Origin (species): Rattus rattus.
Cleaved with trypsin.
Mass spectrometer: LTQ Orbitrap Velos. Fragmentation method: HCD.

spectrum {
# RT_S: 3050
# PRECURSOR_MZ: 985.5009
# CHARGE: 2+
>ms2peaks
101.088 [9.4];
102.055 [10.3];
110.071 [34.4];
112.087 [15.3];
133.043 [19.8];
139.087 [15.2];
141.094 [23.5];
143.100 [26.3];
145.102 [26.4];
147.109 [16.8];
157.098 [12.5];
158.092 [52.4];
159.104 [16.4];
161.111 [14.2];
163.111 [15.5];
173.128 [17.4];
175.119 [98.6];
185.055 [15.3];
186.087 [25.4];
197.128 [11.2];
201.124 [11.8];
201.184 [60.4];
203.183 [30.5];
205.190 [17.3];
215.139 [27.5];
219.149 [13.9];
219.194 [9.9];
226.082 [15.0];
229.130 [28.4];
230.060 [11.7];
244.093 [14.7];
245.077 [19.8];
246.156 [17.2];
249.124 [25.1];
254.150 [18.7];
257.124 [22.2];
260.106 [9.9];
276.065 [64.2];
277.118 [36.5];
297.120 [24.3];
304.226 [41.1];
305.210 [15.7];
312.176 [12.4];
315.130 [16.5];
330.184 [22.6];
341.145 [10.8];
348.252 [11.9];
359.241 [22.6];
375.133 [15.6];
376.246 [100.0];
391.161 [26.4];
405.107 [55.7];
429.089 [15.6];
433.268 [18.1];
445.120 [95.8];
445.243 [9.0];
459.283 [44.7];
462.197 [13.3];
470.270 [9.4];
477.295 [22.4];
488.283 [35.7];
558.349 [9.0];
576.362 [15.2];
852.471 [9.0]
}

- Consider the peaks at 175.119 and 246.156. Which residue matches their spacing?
  The residue matching the gap of 71.037 is alanine (A), residue mass 71.037.

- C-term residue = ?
  The residue is arginine (R).

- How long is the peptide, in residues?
  Residue count: 15.

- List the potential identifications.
  [iTRAQ8plex]-ATVFENAAVC[Carbamidomethyl]DEIAR (confidence 0.99)

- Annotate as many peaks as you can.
  y1 (175.119), y2 (246.156), y3 (359.241), y4 (488.283), b1 (376.246), b2 (477.295), b3 (576.362), b5 (852.471), y1-NH3 (158.092), y2-NH3 (229.130), y4-H2O (470.270), b2-H2O (459.283), b3-H2O (558.349), a1 (348.252), NAA internal (257.124), ENA-H2O internal (297.120), ENA internal (315.130), VC[Carbamidomethyl]D internal (375.133), FEN internal (391.161), C[Carbamidomethyl]DE internal (405.107), FENA internal (462.197), imm. E (102.055), imm. R-NH3 (112.087), imm. C(cam) (133.043), intact tag (305.210)

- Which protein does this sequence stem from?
  Transforming growth factor beta regulator 1 (Tbrg1, Q5PQK8, Rattus norvegicus), residues 46 to 60.

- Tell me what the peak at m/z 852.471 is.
  m/z: 852.471 | Ion: b5 | Description: the first 5 residues (ATVFE), charge 1+